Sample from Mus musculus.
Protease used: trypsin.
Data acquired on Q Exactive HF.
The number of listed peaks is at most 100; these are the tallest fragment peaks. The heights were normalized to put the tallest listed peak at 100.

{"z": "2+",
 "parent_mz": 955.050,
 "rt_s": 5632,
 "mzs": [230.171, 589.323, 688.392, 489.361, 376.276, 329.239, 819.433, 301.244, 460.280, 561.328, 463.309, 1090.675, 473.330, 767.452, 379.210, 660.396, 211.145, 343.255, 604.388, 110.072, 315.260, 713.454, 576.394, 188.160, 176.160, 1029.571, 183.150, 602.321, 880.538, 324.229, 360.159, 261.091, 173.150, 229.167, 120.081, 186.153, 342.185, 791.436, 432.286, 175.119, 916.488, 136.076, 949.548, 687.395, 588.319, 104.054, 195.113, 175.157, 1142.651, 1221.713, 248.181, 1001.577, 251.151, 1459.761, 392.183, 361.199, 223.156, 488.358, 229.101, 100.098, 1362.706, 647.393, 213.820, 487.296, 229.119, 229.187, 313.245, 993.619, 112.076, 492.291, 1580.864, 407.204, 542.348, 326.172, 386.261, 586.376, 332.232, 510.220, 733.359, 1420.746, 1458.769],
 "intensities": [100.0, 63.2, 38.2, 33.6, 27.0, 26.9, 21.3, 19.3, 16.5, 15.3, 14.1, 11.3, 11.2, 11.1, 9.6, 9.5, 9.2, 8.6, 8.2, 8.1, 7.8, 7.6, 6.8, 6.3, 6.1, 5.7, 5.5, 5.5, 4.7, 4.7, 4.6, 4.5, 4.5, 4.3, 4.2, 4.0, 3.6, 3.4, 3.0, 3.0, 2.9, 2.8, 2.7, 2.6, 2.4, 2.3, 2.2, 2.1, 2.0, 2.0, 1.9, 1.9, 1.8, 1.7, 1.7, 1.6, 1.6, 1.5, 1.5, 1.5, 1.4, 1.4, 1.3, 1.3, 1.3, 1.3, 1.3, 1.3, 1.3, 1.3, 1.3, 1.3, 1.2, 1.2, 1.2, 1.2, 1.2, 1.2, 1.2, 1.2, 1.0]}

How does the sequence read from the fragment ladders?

Taking the precursor at m/z 955.050 with its charge of 2+, we get a neutral mass of 1908.085 Da.

y series, C-terminal end first, starting from the mass of water plus a proton (19.018):
y1 376.276: +357.258 = K(+229.16)
y2 489.361: +113.085 = L/I
y3 604.388: +115.027 = D
y4 767.452: +163.064 = Y
y5 880.538: +113.086 = L/I
y6 993.619: +113.081 = L/I
y7 1090.675: +97.056 = P
y8 1221.713: +131.038 = M
y ion 1580.864: +359.151 = an unresolved gap
From the final y ion to the whole peptide (MH+): 328.23 = V with the terminal +229.16

Start at 1.007 (a proton) and follow the b series from the N-terminus:
b1 329.239: +328.232 = V with the terminal +229.16
b2 460.280: +131.041 = M
b3 589.323: +129.043 = E
b4 688.392: +99.069 = V
b5 819.433: +131.041 = M
b6 916.488: +97.055 = P
b7 1029.571: +113.083 = L/I
b8 1142.651: +113.080 = L/I
b10 1420.746: +278.095 = a gap (could be D + Y, or F + M, or M + M(+15.99), in either order)
From the last b ion up to MH+ less water: 470.34 = a gap (could be K(+229.16) + L/I, in either order)

The match is the peptide (+229.16)-VMEVMPLIYDLK(+229.16). Its calculated mass is 1908.087 Da. Note that the steps do not separate L from I.

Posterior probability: 90%
Marked peaks:
immonium M: 104.054
immonium Y: 136.076
int. PL-CO: 183.150
int. PL: 211.145
int. MP: 229.101
int. EV: 229.119
cleaved tag: 230.171
int. ME: 261.091
a1: 301.244
int. PLI: 324.229
b1: 329.239
int. MPL: 342.185
int. MEV: 360.159
y1: 376.276
int. IYD: 392.183
a2: 432.286
b2: 460.280
int. PLIY: 487.296
y2: 489.361
a3: 561.328
y3-H2O: 586.376
b3: 589.323
int. PLIYD: 602.321
y3: 604.388
a4: 660.396
b4: 688.392
y4: 767.452
a5: 791.436
b5: 819.433
y5: 880.538
b6: 916.488
y6: 993.619
a7: 1001.577
b7: 1029.571
y7: 1090.675
b8: 1142.651
y8: 1221.713
b10: 1420.746
y11: 1580.864